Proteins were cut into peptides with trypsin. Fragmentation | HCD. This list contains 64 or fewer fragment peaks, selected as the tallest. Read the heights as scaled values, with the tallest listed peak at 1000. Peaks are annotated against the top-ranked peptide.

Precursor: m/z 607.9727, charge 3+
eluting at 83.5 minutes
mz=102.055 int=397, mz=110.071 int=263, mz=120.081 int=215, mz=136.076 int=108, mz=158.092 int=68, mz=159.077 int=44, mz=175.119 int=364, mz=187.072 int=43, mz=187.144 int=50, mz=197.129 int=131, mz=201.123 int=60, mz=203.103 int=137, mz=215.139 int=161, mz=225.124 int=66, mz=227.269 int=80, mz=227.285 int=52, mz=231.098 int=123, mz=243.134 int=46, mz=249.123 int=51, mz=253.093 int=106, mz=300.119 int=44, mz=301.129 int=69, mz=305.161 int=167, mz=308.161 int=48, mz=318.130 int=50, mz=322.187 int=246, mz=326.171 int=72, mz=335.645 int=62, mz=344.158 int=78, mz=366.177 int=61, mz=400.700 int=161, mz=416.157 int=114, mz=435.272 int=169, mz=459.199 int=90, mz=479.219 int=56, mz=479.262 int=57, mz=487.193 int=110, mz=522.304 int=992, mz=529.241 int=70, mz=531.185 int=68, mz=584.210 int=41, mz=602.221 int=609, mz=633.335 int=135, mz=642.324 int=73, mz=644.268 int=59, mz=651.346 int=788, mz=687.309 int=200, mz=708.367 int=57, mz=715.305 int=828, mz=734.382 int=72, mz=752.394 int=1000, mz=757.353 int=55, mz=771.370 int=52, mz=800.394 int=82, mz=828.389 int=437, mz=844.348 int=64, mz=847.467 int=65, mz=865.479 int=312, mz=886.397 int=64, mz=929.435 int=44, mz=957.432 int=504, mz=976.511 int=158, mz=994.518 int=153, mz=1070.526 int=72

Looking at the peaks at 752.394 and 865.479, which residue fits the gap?
Gap: 113.085 | Match: leucine or isoleucine (L/I) | Residue mass: 113.084

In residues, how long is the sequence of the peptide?
It has 15 residues.

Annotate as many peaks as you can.
175.12: y1 +R
322.19: y2 +F
435.27: y3 +L
522.30: y4 +S
651.35: y5 +E
752.39: y6 +T
865.48: y7 +L
994.52: y8 +E
187.07: b2 +AD
487.19: b4 +YH
602.22: b5 +D
715.31: b6 +L
828.39: b7 +I
957.43: b8 +E
479.22: b8^2+
1070.53: b9 +L
158.09: y1-NH3
305.16: y2-NH3
633.34: y5-H2O
734.38: y6-H2O
847.47: y7-H2O
976.51: y8-H2O
584.21: b5-H2O
159.08: a2
459.20: a4
687.31: a6
800.39: a7
929.44: a8
187.14: int. LT-CO
197.13: int. LT-H2O
201.12: int. SL
203.10: int. TE-CO
215.14: int. LT
225.12: int. IE-H2O
231.10: int. TE
243.13: int. IE
253.09: int. HD
300.12: int. TES-H2O
301.13: int. YH
318.13: int. TES
366.18: int. HDL
416.16: int. DYH
479.26: int. HDLI
529.24: int. YHDL
531.19: int. DYHD
102.06: E immonium
110.07: H immonium
120.08: F immonium
136.08: Y immonium

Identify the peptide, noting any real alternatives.
1) ADYHDLIELTESLFR - very high

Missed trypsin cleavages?
No site was missed.